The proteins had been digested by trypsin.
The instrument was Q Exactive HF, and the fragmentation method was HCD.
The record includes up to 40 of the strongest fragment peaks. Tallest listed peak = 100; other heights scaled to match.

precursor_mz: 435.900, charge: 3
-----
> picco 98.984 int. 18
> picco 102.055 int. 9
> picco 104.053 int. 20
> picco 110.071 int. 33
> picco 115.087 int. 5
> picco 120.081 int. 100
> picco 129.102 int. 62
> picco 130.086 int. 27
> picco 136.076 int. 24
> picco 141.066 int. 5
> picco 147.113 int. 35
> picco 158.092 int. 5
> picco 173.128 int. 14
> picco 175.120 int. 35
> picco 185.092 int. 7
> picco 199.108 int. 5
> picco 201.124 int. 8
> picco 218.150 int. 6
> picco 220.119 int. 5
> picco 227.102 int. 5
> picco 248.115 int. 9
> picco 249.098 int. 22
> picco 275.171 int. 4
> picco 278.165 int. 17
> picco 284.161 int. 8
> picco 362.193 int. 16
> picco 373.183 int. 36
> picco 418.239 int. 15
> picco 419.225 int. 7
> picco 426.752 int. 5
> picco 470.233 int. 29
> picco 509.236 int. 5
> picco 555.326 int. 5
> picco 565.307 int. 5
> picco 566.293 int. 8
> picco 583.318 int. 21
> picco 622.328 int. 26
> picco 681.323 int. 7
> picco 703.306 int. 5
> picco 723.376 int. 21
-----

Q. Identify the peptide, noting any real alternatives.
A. TRDPITGFKDR
Reliability: 99%

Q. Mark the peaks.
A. 120.08 [immonium F], 158.09 [y1-NH3], 175.12 [y1], 362.19 [y6++], 373.18 [b3], 418.24 [y3], 419.23 [internal-ITGF], 470.23 [b4], 555.33 [a5], 565.31 [y4], 566.29 [b10++], 583.32 [b5], 622.33 [y5], 723.38 [y6]

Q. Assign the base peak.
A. m/z 120.081 represents immonium F, namely the immonium ion of phenylalanine.